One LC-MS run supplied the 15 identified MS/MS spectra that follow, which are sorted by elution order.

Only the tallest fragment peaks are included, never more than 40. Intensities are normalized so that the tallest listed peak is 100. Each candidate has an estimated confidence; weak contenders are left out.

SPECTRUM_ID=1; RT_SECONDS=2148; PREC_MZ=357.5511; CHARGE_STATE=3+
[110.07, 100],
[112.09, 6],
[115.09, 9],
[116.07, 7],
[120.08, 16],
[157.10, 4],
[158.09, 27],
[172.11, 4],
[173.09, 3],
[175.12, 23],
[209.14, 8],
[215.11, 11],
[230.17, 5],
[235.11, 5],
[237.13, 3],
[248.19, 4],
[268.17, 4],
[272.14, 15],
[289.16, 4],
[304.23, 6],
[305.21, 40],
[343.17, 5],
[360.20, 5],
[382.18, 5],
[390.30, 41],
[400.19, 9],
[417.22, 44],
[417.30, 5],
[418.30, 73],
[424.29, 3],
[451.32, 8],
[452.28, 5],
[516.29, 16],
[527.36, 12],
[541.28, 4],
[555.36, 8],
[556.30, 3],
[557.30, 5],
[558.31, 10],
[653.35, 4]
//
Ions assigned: 175.12 = y1; 289.16 = y3; 360.20 = y4; 417.22 = y5; 516.29 = y6; 653.35 = y7; 418.30 = b1; 555.36 = b2; 158.09 = y1-NH3; 215.11 = y2-NH3; 272.14 = y3-NH3; 343.17 = y4-NH3; 400.19 = y5-NH3; 390.30 = a1; 527.36 = a2; 157.10 = int VG; 209.14 = int HV-CO; 237.13 = int HV; 110.07 = imm(H); 112.09 = imm(R-NH3); 305.21 = tag ion
Leading candidate: [TMTpro]-LHVGAGGR (confidence 99%)
Modifications: a TMTpro tag on the N-terminus
Mass error: -0.2 ppm
Matched intensity: 81%
Neutral mass: 1069.631 Da

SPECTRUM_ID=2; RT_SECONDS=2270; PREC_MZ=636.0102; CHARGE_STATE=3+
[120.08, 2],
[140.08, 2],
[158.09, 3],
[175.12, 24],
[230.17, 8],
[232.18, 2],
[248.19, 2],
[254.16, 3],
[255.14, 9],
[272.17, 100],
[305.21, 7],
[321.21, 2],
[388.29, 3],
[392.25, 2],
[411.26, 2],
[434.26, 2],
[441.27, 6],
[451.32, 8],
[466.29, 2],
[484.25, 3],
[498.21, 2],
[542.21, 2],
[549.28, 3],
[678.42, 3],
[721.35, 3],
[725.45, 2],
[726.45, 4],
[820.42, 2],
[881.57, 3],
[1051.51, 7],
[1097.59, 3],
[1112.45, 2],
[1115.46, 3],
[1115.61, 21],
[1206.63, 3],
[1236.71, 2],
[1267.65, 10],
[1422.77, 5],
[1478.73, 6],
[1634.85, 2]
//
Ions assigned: 175.12 = y1; 272.17 = y2; 484.25 = y4; 392.25 = b1; 881.57 = b3; 1236.71 = b6; 1422.77 = b8; 1634.85 = b10; 158.09 = y1-NH3; 254.16 = y2-H2O; 255.14 = y2-NH3; 542.21 = int PEEAD; 305.21 = tag ion
Leading candidate: [TMTpro]-SGK[TMTpro]PEEADPDPR (confidence 99%)
Modifications: a TMTpro tag on the N-terminus and a TMTpro tag on K3
Mass error: -0.1 ppm
Matched intensity: 59%
Neutral mass: 1905.009 Da

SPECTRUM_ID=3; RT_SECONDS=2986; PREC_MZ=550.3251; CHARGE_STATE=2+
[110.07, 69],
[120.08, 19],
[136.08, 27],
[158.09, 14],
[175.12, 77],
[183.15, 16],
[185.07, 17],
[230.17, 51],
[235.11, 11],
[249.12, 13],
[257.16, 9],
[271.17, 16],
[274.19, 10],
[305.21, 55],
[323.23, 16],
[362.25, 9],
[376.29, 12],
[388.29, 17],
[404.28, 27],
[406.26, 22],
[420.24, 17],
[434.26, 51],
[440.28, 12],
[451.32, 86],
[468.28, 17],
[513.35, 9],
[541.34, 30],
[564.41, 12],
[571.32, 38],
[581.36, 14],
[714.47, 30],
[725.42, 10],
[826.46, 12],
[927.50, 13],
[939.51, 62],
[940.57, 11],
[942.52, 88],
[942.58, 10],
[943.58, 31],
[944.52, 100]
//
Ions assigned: 175.12 = y1; 274.19 = y2; 468.28 = b1; 581.36 = b2; 725.42 = b4; 826.46 = b5; 158.09 = y1-NH3; 257.16 = y2-NH3; 440.28 = a1; 136.08 = imm(Y); 305.21 = tag ion
Leading candidate: [TMTpro]-YISGTVR (confidence 98%)
Modifications: a TMTpro tag on the N-terminus
Mass error: -0.1 ppm
Matched intensity: 22%
Neutral mass: 1098.636 Da

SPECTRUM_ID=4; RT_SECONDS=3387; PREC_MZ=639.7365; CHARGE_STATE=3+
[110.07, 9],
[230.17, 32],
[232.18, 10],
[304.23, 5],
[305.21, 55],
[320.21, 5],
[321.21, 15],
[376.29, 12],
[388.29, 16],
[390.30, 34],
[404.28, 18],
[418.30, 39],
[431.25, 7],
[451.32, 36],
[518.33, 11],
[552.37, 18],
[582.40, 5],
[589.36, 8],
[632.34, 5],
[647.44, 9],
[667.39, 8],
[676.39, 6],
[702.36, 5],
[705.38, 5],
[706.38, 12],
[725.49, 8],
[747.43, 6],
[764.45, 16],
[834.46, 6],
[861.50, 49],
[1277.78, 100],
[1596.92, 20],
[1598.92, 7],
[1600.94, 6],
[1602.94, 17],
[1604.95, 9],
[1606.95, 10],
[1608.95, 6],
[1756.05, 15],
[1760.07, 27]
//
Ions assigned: 451.32 = y1; 404.28 = b1; 518.33 = b2; 589.36 = b3; 676.39 = b4; 747.43 = b5; 834.46 = b6; 376.29 = a1; 305.21 = tag ion
Leading candidate: [TMTpro]-VNASASSLK[TMTpro]K[TMTpro] (confidence 90%)
Modifications: a TMTpro tag on the N-terminus, a TMTpro tag on K9 and a TMTpro tag on K10
Mass error: +0.0 ppm
Matched intensity: 23%
Neutral mass: 1916.188 Da

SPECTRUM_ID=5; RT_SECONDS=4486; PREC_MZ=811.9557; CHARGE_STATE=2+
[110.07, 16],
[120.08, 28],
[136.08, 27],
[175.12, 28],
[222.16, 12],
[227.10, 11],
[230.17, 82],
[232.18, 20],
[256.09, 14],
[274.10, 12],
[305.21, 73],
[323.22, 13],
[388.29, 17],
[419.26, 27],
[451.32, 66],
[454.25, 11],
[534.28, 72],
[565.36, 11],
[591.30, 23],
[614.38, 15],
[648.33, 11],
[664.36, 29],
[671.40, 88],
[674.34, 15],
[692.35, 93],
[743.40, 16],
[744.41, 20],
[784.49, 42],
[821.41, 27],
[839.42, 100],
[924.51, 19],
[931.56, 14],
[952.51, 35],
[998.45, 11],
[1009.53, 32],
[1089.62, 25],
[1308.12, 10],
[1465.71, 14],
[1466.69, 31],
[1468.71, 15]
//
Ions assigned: 451.32 = y1; 614.38 = y2; 671.40 = y3; 784.49 = y4; 931.56 = y5; 1089.62 = y7; 419.26 = b1; 534.28 = b2; 591.30 = b3; 692.35 = b4; 839.42 = b5; 952.51 = b6; 1009.53 = b7; 674.34 = b4-H2O; 821.41 = b5-H2O; 664.36 = a4; 924.51 = a6; 256.09 = int DGT-H2O; 274.10 = int DGT; 120.08 = imm(F); 136.08 = imm(Y); 305.21 = tag ion
Leading candidate: [TMTpro]-NDGTFIGYK[TMTpro] (confidence 99%)
Modifications: a TMTpro tag on the N-terminus and a TMTpro tag on K9
Mass error: +0.5 ppm
Matched intensity: 72%
Neutral mass: 1621.897 Da

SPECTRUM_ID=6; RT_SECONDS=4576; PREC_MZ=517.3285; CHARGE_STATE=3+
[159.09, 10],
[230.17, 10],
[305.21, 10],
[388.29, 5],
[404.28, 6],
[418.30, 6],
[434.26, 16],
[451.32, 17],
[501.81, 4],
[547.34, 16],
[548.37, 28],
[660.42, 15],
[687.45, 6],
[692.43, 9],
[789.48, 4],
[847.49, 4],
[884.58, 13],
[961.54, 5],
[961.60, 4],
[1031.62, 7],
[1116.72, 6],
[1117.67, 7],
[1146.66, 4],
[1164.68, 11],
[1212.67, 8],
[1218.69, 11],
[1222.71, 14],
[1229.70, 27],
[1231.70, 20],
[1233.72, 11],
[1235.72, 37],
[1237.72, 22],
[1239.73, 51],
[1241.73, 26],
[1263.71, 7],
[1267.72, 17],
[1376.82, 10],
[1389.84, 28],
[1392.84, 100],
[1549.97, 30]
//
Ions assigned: 451.32 = y1; 548.37 = y2; 1116.72 = y6; 434.26 = b1; 547.34 = b2; 660.42 = b3; 501.81 = b5²⁺; 687.45 = y3-NH3; 1549.97 = precursor; 159.09 = imm(W); 305.21 = tag ion
Leading candidate: [TMTpro]-EILWRPK[TMTpro] (confidence 99%)
Modifications: a TMTpro tag on the N-terminus and a TMTpro tag on K7
Mass error: -0.0 ppm
Matched intensity: 25%
Neutral mass: 1548.964 Da

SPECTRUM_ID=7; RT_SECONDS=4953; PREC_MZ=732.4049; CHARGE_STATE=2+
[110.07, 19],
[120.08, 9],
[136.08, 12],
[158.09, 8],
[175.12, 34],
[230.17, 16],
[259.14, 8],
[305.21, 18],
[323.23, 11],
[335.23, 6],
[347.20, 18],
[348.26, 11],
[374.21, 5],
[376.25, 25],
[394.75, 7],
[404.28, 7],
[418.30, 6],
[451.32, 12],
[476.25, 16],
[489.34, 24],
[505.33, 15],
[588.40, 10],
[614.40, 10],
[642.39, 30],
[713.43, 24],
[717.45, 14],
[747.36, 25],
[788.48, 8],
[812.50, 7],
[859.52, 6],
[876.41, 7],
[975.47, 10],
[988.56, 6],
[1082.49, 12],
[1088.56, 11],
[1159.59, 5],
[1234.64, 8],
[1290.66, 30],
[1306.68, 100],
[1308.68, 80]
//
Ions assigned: 175.12 = y1; 347.20 = y3; 476.25 = y4; 747.36 = y7; 876.41 = y8; 975.47 = y9; 1088.56 = y10; 376.25 = b1; 489.34 = b2; 588.40 = b3; 717.45 = b4; 788.48 = b5; 859.52 = b6; 988.56 = b7; 158.09 = y1-NH3; 259.14 = y2-NH3; 348.26 = a1; 305.21 = tag ion
Leading candidate: [TMTpro]-ALVEAAEEATR (confidence 99%)
Modifications: a TMTpro tag on the N-terminus
Mass error: +0.0 ppm
Matched intensity: 37%
Neutral mass: 1462.795 Da

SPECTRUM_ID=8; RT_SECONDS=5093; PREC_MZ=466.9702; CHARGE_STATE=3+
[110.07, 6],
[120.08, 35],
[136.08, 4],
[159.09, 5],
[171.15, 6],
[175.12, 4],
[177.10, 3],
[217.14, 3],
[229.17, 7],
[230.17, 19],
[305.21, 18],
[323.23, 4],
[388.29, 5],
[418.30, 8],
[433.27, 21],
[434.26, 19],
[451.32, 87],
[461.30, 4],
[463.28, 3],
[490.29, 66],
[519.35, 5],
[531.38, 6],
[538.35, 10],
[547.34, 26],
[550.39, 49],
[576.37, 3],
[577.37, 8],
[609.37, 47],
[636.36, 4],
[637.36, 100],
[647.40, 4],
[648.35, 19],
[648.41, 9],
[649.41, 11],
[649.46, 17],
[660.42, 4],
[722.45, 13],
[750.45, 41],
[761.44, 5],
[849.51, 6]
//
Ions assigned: 451.32 = y1; 550.39 = y2; 649.46 = y3; 433.27 = b1; 490.29 = b2; 637.36 = b3; 750.45 = b4; 849.51 = b5; 609.37 = a3; 722.45 = a4; 120.08 = imm(F); 305.21 = tag ion
Leading candidate: [TMTpro]-QGFIVVK[TMTpro] (confidence 99%)
Modifications: a TMTpro tag on the N-terminus and a TMTpro tag on K7
Mass error: -0.3 ppm
Matched intensity: 70%
Neutral mass: 1397.889 Da

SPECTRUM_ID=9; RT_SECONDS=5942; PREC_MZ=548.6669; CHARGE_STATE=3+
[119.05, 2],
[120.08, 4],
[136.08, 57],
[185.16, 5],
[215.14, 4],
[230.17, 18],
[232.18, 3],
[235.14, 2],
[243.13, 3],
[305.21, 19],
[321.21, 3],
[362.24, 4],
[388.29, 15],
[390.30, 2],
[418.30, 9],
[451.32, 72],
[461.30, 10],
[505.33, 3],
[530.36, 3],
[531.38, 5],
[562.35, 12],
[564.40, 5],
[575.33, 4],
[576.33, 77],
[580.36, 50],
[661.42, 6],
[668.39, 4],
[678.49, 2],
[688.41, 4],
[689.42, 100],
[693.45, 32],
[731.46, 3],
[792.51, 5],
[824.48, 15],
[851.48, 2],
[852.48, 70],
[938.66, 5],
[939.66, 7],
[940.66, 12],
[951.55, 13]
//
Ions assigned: 451.32 = y1; 580.36 = y2; 693.45 = y3; 792.51 = y4; 362.24 = b1; 461.30 = b2; 576.33 = b3; 689.42 = b4; 852.48 = b5; 951.55 = b6; 562.35 = y2-H2O; 661.42 = a4; 824.48 = a5; 215.14 = int LE-CO; 243.13 = int LE; 136.08 = imm(Y); 305.21 = tag ion
Leading candidate: [TMTpro]-GVDLYVLEK[TMTpro] (confidence 99%)
Modifications: a TMTpro tag on the N-terminus and a TMTpro tag on K9
Mass error: -0.1 ppm
Matched intensity: 82%
Neutral mass: 1642.979 Da

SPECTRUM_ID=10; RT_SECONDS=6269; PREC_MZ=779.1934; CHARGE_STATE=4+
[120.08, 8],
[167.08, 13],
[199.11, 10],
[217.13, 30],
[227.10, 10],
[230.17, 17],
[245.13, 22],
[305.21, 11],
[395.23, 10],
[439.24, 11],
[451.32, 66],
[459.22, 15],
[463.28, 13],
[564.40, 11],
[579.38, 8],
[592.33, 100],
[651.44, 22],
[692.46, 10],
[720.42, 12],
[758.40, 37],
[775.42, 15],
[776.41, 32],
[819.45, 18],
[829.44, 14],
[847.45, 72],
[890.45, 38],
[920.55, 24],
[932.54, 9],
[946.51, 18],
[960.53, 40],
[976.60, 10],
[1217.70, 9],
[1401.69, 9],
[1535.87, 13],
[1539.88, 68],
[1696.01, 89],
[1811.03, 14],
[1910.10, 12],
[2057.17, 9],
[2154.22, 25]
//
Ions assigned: 451.32 = y1; 564.40 = y2; 651.44 = y3; 976.60 = y6; 1696.01 = y13; 1811.03 = y14; 1910.10 = y15; 2057.17 = y16; 2154.22 = y17; 463.28 = b2; 592.33 = b3; 776.41 = b5; 847.45 = b6; 960.53 = b7; 758.40 = b5-H2O; 829.44 = b6-H2O; 819.45 = a6; 932.54 = a7; 199.11 = int EP-CO; 217.13 = int PF-CO; 227.10 = int EP; 245.13 = int PF; 439.24 = int PNAR; 459.22 = int PFVD; 120.08 = imm(F); 305.21 = tag ion
Leading candidate: [TMTpro]-GTEPSALPFVDPNARPLAPEVSIK[TMTpro] (confidence 99%)
Modifications: a TMTpro tag on the N-terminus and a TMTpro tag on K24
Mass error: +0.9 ppm
Matched intensity: 73%
Neutral mass: 3112.744 Da

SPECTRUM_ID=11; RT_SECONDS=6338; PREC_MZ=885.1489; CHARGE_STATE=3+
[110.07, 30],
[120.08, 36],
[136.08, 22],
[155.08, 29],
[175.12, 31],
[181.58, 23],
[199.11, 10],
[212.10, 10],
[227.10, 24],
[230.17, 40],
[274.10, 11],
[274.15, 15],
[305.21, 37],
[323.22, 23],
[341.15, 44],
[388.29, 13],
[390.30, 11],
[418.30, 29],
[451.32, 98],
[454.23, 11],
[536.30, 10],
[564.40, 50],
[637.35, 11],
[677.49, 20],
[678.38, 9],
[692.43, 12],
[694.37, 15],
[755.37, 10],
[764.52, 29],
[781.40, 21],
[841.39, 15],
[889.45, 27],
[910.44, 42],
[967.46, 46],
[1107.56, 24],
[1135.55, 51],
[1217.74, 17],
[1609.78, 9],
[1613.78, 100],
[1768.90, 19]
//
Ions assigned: 451.32 = y1; 564.40 = y2; 677.49 = y3; 764.52 = y4; 1217.74 = y8; 536.30 = b3; 637.35 = b4; 694.37 = b5; 781.40 = b6; 910.44 = b7; 967.46 = b8; 1135.55 = b10; 1107.56 = a10; 155.08 = int GP; 199.11 = int PE-CO; 227.10 = int PE; 274.10 = int GSE; 341.15 = int PEN; 454.23 = int PENL; 120.08 = imm(F); 305.21 = tag ion
Leading candidate: [TMTpro]-GSSTGSEGPAPGFPENLSLLK[TMTpro] (confidence 99%)
Modifications: a TMTpro tag on the N-terminus and a TMTpro tag on K21
Mass error: -0.3 ppm
Matched intensity: 59%
Neutral mass: 2652.425 Da

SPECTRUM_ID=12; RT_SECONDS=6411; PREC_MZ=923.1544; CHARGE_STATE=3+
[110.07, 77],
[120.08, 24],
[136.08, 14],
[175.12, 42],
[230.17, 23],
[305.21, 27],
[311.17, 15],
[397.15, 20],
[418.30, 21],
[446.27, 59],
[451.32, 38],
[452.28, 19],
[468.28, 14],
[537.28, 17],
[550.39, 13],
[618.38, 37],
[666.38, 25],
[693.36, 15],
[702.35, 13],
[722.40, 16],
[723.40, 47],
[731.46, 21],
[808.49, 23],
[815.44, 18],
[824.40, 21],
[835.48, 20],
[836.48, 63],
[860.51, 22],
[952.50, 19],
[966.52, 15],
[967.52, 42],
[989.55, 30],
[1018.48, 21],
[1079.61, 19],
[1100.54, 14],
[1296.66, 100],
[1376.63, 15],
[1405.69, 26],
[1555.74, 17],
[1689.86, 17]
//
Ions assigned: 451.32 = y1; 550.39 = y2; 693.36 = b3; 824.40 = b4; 1018.48 = b6; 1100.54 = b17-H2O²⁺; 110.07 = imm(H); 305.21 = tag ion
Leading candidate: [TMTpro]-C[Carbamidomethyl]EVMHGIEDSEATLEVIVK[TMTpro] (confidence 90%)
Modifications: a TMTpro tag on the N-terminus, carbamidomethylation on C1 and a TMTpro tag on K19
Mass error: -0.6 ppm
Matched intensity: 20%
Neutral mass: 2766.441 Da

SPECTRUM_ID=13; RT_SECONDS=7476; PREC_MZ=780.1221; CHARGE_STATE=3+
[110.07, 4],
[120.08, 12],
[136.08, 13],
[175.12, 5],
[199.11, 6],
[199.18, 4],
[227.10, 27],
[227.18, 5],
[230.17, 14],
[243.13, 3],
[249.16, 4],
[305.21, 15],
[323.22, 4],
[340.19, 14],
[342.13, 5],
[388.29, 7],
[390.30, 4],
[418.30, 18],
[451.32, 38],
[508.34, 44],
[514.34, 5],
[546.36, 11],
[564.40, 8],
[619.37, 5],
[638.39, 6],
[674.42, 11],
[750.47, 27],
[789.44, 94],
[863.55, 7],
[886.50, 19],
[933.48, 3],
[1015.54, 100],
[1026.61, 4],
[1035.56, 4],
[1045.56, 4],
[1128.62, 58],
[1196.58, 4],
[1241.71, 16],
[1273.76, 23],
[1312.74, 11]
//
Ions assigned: 451.32 = y1; 508.34 = y2; 750.47 = y4; 863.55 = y5; 1026.61 = y6; 418.30 = b1; 546.36 = b2; 674.42 = b3; 789.44 = b4; 886.50 = b5; 1015.54 = b6; 1128.62 = b7; 1241.71 = b8; 1312.74 = b9; 619.37 = y3-H2O; 390.30 = a1; 199.11 = int PE-CO; 199.18 = int LL-CO; 227.10 = int PE; 227.18 = int LL; 243.13 = int EL; 340.19 = int PEL; 342.13 = int DPE; 136.08 = imm(Y); 305.21 = tag ion
Leading candidate: [TMTpro]-IQQDPELLAYILEGK[TMTpro] (confidence 99%)
Modifications: a TMTpro tag on the N-terminus and a TMTpro tag on K15
Mass error: +0.2 ppm
Matched intensity: 84%
Neutral mass: 2337.344 Da

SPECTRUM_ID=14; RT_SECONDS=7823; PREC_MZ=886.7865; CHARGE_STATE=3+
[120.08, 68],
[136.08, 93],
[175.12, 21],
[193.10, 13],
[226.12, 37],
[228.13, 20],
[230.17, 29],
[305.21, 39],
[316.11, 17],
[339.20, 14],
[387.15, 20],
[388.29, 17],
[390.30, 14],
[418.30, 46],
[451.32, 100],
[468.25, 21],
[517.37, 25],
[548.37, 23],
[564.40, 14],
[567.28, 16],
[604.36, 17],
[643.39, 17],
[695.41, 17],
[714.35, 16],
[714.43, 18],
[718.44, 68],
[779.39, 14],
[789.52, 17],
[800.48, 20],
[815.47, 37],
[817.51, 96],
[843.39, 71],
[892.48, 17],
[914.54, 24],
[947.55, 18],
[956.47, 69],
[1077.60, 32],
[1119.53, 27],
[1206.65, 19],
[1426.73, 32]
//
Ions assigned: 175.12 = y1; 643.39 = y5; 714.43 = y6; 815.47 = y7; 914.54 = y8; 1077.60 = y9; 1206.65 = y10; 1426.73 = y12; 567.28 = b2; 714.35 = b3; 843.39 = b4; 956.47 = b5; 1119.53 = b6; 779.39 = b4-CH4SO; 892.48 = b5-CH4SO; 228.13 = int NL; 120.08 = imm(F); 136.08 = imm(Y); 305.21 = tag ion
Leading candidate: [TMTpro]-M[Oxidation]DFELYLGYEYVTALQNLR (confidence 99%)
Modifications: a TMTpro tag on the N-terminus and oxidation on M1
Mass error: +0.2 ppm
Matched intensity: 50%
Neutral mass: 2657.338 Da

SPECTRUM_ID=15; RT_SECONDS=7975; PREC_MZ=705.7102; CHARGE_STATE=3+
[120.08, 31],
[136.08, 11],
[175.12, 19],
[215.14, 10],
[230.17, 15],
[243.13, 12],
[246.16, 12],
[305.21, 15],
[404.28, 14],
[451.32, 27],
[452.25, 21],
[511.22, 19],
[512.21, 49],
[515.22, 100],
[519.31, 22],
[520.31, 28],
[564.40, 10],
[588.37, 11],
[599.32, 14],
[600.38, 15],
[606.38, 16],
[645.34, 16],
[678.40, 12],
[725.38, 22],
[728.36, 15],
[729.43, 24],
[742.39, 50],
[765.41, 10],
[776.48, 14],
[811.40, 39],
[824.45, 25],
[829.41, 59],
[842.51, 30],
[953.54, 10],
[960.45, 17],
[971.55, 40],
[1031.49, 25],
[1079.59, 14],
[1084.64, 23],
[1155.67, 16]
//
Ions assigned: 175.12 = y1; 246.16 = y2; 600.38 = y5; 729.43 = y6; 842.51 = y7; 971.55 = y8; 1084.64 = y9; 1155.67 = y10; 452.25 = b1; 599.32 = b2; 728.36 = b3; 829.41 = b4; 960.45 = b5; 1031.49 = b6; 953.54 = y8-H2O; 765.41 = b4-CH4SO; 811.40 = b4-H2O; 215.14 = int IE-CO; 243.13 = int IE; 120.08 = imm(F); 305.21 = tag ion
Leading candidate: [TMTpro]-M[Oxidation]FETMAIEIEQLLAR (confidence 99%)
Modifications: a TMTpro tag on the N-terminus and oxidation on M1
Mass error: +0.5 ppm
Matched intensity: 49%
Neutral mass: 2114.109 Da

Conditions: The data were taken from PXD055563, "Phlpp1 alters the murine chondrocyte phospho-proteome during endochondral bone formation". Biological source: Mus musculus. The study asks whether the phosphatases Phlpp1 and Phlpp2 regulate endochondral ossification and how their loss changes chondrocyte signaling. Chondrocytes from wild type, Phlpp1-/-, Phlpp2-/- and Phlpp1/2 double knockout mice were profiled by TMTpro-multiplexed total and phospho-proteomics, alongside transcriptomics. Recorded for this sample: material: chondrocytes; extract: total protein (unenriched); fraction: 07. Digested with trypsin. The spectra were recorded on Orbitrap Fusion Lumos.